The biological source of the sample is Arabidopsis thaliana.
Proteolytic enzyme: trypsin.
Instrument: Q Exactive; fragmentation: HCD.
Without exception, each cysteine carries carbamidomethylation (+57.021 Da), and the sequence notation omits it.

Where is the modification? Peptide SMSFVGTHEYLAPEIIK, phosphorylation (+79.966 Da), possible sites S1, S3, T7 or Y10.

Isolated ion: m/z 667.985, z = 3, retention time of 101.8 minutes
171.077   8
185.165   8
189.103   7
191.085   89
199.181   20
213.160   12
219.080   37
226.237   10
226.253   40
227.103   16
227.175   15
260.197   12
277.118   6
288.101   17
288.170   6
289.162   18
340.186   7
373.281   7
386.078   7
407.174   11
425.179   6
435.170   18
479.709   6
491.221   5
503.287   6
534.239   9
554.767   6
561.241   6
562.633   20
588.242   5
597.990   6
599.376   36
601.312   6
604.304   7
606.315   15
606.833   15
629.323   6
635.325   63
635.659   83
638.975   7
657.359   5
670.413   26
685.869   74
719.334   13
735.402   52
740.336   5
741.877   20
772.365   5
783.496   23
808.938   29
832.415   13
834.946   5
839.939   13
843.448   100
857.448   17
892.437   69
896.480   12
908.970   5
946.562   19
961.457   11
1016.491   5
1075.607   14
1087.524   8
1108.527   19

The modified residue is S3: SMS(ph)FVGTHEYLAPEIIK. Supporting ion data: b2 at 219.080 and y15²⁺ at 892.437. Fit: S3, not S1. Fits S3, not T7: y12²⁺ at 685.869, y13²⁺ at 735.402 and y14²⁺ at 808.938. S3 fits y12²⁺ at 685.869, y13²⁺ at 735.402 and y14²⁺ at 808.938; the alternative, Y10, fails to.

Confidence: 0.99
Assigned peaks: 843.448 (y15-H3PO4²⁺), 191.085 (a2), 635.659 (parent-H3PO4³⁺ M+1), 685.869 (y12²⁺), 892.437 (y15²⁺), 635.325 (parent-H3PO4³⁺), 735.402 (y13²⁺), 219.080 (b2), 599.376 (y5), 808.938 (y14²⁺), 670.413 (y6), 783.496 (y7), 199.181 (internal II-CO), 946.562 (y8), 435.170 (b4-H3PO4), 288.101 (b3-H3PO4), 227.103 (internal PE), 227.175 (internal II), 606.833 (y10²⁺), 1075.607 (y9), 260.197 (y2), 534.239 (b5-H3PO4), 386.078 (b3), 373.281 (y3), 638.975 (y16³⁺), 340.186 (internal PEI), 479.709 (b9-H3PO4²⁺), 561.241 (b10-H3PO4²⁺), 425.179 (internal GTHE), 657.359 (y11²⁺), 908.970 (y16-H3PO4²⁺)